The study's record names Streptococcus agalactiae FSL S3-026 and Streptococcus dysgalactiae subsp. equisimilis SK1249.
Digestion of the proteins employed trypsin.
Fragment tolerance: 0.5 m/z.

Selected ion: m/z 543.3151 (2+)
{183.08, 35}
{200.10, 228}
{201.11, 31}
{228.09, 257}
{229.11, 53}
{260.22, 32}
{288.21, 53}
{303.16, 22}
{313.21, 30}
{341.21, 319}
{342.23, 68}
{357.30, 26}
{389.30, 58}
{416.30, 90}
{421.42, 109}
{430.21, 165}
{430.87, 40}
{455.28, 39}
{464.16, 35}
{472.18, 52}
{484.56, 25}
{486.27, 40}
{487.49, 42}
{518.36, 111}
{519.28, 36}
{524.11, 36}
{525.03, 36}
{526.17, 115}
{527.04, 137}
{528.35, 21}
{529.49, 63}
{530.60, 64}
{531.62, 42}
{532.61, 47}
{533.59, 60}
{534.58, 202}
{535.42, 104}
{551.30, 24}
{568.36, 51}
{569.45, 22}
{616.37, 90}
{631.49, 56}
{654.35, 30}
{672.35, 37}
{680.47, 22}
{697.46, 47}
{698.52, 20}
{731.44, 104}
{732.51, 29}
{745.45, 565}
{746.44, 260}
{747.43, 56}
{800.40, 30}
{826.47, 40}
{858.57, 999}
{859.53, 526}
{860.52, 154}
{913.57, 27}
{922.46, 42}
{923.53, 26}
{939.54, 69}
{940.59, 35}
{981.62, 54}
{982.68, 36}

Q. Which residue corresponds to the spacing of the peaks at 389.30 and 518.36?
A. A residue mass of 129.04, that of glutamate (E), matches the observed gap of 129.06.

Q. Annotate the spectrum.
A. 200.10 a2; 228.09 b2; 260.22 y2; 313.21 a3; 341.21 b3; 389.30 y3; 430.21 y7²⁺; 455.28 b4; 518.36 y4; 519.28 y4 isotope; 534.58 precursor-H2O²⁺; 551.30 b5-NH3; 568.36 b5; 569.45 b5 isotope; 631.49 y5; 680.47 b6-NH3; 697.46 b6; 698.52 b6 isotope; 745.45 y6; 746.44 y6 isotope; 826.47 b7; 858.57 y7; 859.53 y7 isotope; 922.46 b8-NH3; 923.53 b8-NH3 isotope; 939.54 b8; 940.59 b8 isotope

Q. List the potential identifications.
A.
#1 NLINLEEIK - 0.99